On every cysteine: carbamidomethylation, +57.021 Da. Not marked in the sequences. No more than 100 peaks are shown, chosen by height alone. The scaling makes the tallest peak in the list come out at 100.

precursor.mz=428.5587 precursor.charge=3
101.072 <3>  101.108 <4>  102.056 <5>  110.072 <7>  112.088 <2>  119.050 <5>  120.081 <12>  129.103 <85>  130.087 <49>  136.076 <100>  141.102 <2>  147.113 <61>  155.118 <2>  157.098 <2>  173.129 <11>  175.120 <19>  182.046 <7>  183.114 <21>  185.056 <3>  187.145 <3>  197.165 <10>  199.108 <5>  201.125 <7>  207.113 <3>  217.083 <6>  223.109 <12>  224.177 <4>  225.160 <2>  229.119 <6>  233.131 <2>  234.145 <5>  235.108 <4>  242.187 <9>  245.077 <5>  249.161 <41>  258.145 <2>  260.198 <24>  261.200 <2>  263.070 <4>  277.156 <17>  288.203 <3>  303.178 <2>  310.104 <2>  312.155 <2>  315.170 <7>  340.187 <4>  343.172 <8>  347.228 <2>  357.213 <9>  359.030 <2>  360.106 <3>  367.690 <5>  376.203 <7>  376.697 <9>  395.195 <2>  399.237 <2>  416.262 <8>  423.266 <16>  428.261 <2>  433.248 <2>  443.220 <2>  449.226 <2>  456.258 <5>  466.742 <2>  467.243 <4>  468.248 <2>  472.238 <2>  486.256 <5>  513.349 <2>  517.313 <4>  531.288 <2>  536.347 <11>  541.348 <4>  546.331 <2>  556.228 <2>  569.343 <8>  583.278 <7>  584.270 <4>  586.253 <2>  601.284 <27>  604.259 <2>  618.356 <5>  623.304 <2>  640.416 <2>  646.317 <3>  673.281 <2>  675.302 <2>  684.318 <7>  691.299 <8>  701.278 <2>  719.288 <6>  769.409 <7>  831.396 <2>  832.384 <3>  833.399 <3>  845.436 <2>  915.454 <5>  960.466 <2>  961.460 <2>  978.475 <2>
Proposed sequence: KLDEDM[Oxidation]LYIK (0.99)
Monoisotopic mass: 1282.6479 Da | Mass error: +5.0 ppm | Bonds covered: 8 of 9 | Protein match: Large ribosomal subunit protein uL22 (rplV, A0AA87NNP3) | Protein positions: 71-80 | Precursor neutral mass: 1282.654 Da
Explained peaks: y1 +K = 147.113 | y2 +I = 260.198 | y3 +Y = 423.266 | y4 +L = 536.347 | b2 +KL = 242.187 | b3 +D = 357.213 | b4 +E = 486.256 | b5 +D = 601.284 | y1-H2O = 129.103 | y1-NH3 = 130.087 | y8-CH4SO = 978.475 | b2-H2O = 224.177 | b2-NH3 = 225.160 | b3-NH3 = 340.187 | b5-H2O = 583.278 | b6-CH4SO = 684.318 | b8-CH4SO = 960.466 | a1 = 101.108 | int. DED = 360.106 | imm. E = 102.056 | imm. Y = 136.076 | y2 M+1 = 261.200

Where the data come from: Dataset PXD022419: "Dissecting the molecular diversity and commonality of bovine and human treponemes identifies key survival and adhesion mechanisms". Sample details: organism: Treponema sp. T19; material: cell pellet. The sample was digested using trypsin. The spectra were recorded on Q Exactive.